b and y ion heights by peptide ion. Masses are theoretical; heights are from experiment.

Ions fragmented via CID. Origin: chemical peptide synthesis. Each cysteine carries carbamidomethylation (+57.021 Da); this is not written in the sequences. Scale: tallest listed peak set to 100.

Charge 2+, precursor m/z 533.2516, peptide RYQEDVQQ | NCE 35
275.14 23 y2+
320.17 2 b2+
374.20 6 y3+
396.19 15 b6++
448.23 7 b3+
460.22 27 b7++
489.23 5 y4+
577.27 9 b4+
618.27 3 y5+
692.30 11 b5+
746.33 2 y6+
791.37 69 b6+
919.43 100 b7+

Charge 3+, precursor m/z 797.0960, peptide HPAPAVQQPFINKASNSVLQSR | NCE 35
235.12 5 b2+
262.15 2 y2+
306.16 1 b3+
390.21 3 y3+
503.29 6 y4+
537.28 2 b10++
545.30 6 y10++
573.31 1 b6+
593.82 1 b11++
602.36 7 y5+
650.84 2 b12++
658.87 2 y12++
689.39 6 y6+
701.37 2 b7+
714.89 1 b13++
732.40 7 y13++
750.41 3 b14++
780.93 13 y14++
803.44 3 y7+
829.43 4 b8+
850.95 2 b16++
890.47 15 y8+
908.99 2 y16++
944.00 1 b18++
958.52 4 y17++
961.51 25 y9+
1000.54 3 b19++
1042.57 100 y19++
1064.57 1 b20++
1073.55 2 b10+
1078.08 79 y20++
1089.60 5 y10+
1126.61 17 y21++
1186.64 5 b11+
1203.64 7 y11+
1300.68 2 b12+
1316.73 3 y12+
1560.85 3 y14+

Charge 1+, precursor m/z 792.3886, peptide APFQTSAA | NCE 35
316.17 6 b3+
349.17 3 y4+
444.22 42 b4+
477.23 15 y5+
545.27 55 b5+
624.30 17 y6+
632.30 44 b6+
703.34 100 b7+
721.35 15 y7+

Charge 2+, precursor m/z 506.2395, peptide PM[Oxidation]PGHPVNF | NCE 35
166.09 43 y1+
245.10 44 b2+
268.62 2 b5++
280.13 25 y2+
307.16 1 y5++
317.14 3 b6++
335.67 2 y6++
342.15 4 b3+
366.68 25 b7++
379.20 1 y3+
384.20 5 y7++
399.17 3 b4+
423.70 100 b8++
457.71 17 y8++
476.25 60 y4+
536.23 53 b5+
613.31 7 y5+
670.33 1 y6+
732.35 41 b7+
767.38 85 y7+
846.39 26 b8+
914.42 4 y8+

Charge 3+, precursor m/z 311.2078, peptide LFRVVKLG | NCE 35
336.23 11 y6++
372.25 1 b6++
409.77 100 y7++
416.29 1 y4+

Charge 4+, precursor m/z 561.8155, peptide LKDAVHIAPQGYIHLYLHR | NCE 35
175.12 2 y1+
196.78 1 y4+++
242.19 3 b2+
312.18 2 y2+
332.69 5 b6++
351.21 1 y5++
357.21 2 b3+
389.23 9 b7++
391.22 1 y9+++
419.74 5 y6++
424.75 14 b8++
425.26 11 y3+
466.25 32 y11+++
476.28 2 y7++
489.93 4 y12+++
515.28 14 b14+++
527.32 5 b5+
537.31 4 b10++
552.98 12 b15+++
573.31 10 y14+++
586.32 4 y9++
588.33 10 y4+
606.34 2 y15+++
607.33 6 b16+++
630.02 9 y16+++
645.03 2 b17+++
647.35 5 b12++
650.35 3 y10++
664.38 10 b6+
668.36 100 y17+++
690.71 5 b18+++
698.88 78 y11++
701.41 9 y5+
703.89 4 b13++
711.06 16 y18+++
734.40 32 y12++
772.42 5 b14++
777.46 3 b7+
790.94 13 y13++
838.47 4 y6+
848.50 6 b8+
859.47 2 y14++
967.04 2 b17++

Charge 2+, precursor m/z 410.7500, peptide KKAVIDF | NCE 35
166.09 93 y1+
214.15 2 b4++
257.20 5 b2+
270.70 4 b5++
281.11 62 y2+
328.23 100 b3+
346.70 15 y6++
394.20 18 y3+
427.30 13 b4+
493.27 3 y4+
540.39 58 b5+
564.30 3 y5+
655.41 76 b6+
692.40 14 y6+

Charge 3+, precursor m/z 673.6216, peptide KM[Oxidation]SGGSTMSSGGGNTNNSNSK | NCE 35
234.14 23 y2+
333.15 10 b7++
348.19 17 y3+
398.67 7 b8++
435.22 33 y4+
439.70 17 y8++
442.19 10 b9++
468.21 17 y9++
477.21 23 b5+
485.70 17 b10++
496.72 47 y10++
514.21 47 b11++
525.23 83 y11++
542.72 43 b12++
549.26 33 y5+
564.24 3 b6+
568.75 20 y12++
571.23 7 b13++
612.27 53 y13++
628.26 23 b14++
663.31 100 y6+
665.29 83 b7+
677.79 7 y14++
728.31 10 y15++
735.80 23 b16++
764.35 40 y7+
792.82 50 b17++
796.33 23 b8+
800.34 10 y17++
836.34 43 b18++
872.36 7 y19++
878.40 17 y8+
883.36 43 b9+
893.36 50 b19++
935.42 27 y9+
936.88 50 b20++
970.40 17 b10+
992.44 40 y10+
1027.42 40 b11+
1049.46 37 y11+
1084.44 13 b12+
1136.49 7 y12+
1141.46 23 b13+
1223.52 3 y13+